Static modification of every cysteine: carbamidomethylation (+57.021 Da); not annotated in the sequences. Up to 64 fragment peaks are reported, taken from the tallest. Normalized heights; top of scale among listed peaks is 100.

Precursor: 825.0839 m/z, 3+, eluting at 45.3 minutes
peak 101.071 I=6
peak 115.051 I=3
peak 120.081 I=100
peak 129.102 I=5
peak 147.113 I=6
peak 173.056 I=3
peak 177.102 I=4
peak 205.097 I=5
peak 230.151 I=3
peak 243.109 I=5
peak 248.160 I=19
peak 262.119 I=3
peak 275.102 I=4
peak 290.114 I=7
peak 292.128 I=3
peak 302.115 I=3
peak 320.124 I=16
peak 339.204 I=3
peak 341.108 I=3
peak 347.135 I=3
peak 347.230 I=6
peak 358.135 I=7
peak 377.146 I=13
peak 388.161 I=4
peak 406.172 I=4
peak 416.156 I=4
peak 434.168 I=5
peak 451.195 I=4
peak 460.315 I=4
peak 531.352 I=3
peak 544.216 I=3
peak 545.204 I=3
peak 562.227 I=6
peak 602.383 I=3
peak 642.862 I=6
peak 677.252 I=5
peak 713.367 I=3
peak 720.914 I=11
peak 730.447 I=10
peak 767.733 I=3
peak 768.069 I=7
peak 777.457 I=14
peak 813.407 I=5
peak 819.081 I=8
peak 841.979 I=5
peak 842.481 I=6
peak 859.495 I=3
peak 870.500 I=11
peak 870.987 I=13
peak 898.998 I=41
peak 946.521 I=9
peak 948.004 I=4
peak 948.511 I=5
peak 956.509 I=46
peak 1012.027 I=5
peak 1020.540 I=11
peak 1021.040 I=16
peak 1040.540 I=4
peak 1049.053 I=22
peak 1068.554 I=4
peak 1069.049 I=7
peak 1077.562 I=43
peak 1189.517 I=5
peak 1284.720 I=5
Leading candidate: DGFGGQDGGELRPLQSEGAAALVTK, secure, 99%
Calculated mass: 2472.2245 Da
Precursor error: +2.2 ppm
Bonds covered: 19 of 24
Source protein: Prolyl hydroxylase EGLN2 (EGLN2, Q96KS0)
Taxon: Homo sapiens
Measured neutral mass: 2472.230 Da
Residues whose order the peaks leave open: D1-G2, P13-Q15, G18-A19
Fragment matches: y1 = 147.113; y2 = 248.160; y3 = 347.230; y4 = 460.315; y5 = 531.352; y6 = 602.383; y8 = 730.447; y9 = 859.495; y10 = 946.521; y13 = 1284.720; y13++ = 642.862; y14++ = 720.914; y15++ = 777.457; y16++ = 841.979; y18++ = 898.998; y19++ = 956.509; y20++ = 1020.540; y21++ = 1049.053; y22++ = 1077.562; y23+++ = 767.733; b2 = 173.056; b3 = 320.124; b4 = 377.146; b5 = 434.168; b6 = 562.227; b7 = 677.252; b12 = 1189.517; y1-H2O = 129.102; y2-H2O = 230.151; y19-NH3++ = 948.004; y20-NH3++ = 1012.027; y21-NH3++ = 1040.540; y22-H2O++ = 1068.554; y22-NH3++ = 1069.049; b3-H2O = 302.115; b5-H2O = 416.156; b6-H2O = 544.216; b6-NH3 = 545.204; a3 = 292.128; a5 = 406.172; prec-H2O+++ = 819.081; int GG = 115.051; int GF-CO = 177.102; int GF = 205.097; int GGQ = 243.109; int GFG = 262.119; int PLQ = 339.204; int GGQD = 358.135; immonium Q = 101.071; immonium F = 120.081; y23+++ isotope = 768.069; y16++ isotope = 842.481; y19-NH3++ isotope = 948.511; y20++ isotope = 1021.040

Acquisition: Species of origin: Homo sapiens. Recorded for this sample: strain: HEK293T; medium: DMEM with 10% fetal calf serum and 2 mM glutamine; method: Q Exactive, HCD, label-free. Cleavage enzyme: trypsin. Frag. method: HCD.